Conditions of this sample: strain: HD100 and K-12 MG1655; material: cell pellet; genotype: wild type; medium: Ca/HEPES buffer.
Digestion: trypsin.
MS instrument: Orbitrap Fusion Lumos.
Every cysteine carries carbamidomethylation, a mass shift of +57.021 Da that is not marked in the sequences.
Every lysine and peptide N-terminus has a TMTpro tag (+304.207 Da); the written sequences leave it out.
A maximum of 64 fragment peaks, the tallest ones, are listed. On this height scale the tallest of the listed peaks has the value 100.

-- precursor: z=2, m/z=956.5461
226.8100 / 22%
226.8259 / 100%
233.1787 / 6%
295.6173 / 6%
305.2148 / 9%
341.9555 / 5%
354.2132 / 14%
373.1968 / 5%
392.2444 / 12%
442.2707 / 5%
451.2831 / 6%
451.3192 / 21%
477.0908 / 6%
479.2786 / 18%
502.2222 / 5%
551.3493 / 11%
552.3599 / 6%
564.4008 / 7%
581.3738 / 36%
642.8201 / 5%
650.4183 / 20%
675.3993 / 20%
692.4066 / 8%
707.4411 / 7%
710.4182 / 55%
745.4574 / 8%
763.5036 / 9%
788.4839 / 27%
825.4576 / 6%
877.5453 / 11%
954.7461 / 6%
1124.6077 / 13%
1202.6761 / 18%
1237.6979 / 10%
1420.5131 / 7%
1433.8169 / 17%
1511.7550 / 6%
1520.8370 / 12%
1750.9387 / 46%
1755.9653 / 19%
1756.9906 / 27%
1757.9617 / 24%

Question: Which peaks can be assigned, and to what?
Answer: 581.3738 y5 | 710.4182 y6 +E | 1124.6077 y9 +WID | 1237.6979 y10 +I | 1433.8169 y12 +PV | 1520.8370 y13 +S | 392.2444 b1 +S | 479.2786 b2 +S | 675.3993 b4 +PV | 788.4839 b5 +I | 1202.6761 b8 +WID | 354.2132 y3-NH3 | 692.4066 y6-H2O | 451.2831 a2 | 305.2148 intact tag

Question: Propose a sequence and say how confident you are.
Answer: SSPVIWIDEPLPVR (secure, 99%)

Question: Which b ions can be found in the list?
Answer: b1, b2, b4, b5 and b8.

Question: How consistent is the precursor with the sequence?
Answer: Against the calculated m/z of 956.5468, the error is -0.7 ppm.